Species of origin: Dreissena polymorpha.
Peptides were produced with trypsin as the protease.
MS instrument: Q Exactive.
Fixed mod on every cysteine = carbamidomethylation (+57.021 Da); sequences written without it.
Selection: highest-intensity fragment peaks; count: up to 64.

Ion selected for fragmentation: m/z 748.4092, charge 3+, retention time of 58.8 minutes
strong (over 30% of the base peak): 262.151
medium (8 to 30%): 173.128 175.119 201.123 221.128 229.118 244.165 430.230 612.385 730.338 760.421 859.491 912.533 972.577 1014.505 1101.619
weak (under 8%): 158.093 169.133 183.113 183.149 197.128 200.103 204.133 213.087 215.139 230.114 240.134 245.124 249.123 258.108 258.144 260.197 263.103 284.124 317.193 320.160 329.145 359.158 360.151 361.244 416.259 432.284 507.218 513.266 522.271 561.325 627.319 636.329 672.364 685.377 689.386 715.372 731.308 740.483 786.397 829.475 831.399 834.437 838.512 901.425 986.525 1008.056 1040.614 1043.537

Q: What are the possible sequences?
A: VETQEKDALKEIVAQEATLK
Match confidence: high, 99%
Close rivals: none close

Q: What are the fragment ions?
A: 260.20 -> y2; 361.24 -> y3; 432.28 -> y4; 561.33 -> y5; 689.39 -> y6; 760.42 -> y7; 859.49 -> y8; 972.58 -> y9; 1101.62 -> y10; 1008.06 -> y18 2+; 229.12 -> b2; 715.37 -> b6; 901.43 -> b8; 1014.51 -> b9; 636.33 -> b11 2+; 672.36 -> y6-NH3; 627.32 -> b11-H2O 2+; 201.12 -> a2; 329.15 -> internal-AQE; 359.16 -> internal-ETQ

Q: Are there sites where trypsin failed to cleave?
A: 2, namely after K6 and K10.

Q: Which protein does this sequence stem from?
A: Thymosin beta (DPMN_113171, A0A9D4KH13), residues 128 to 147.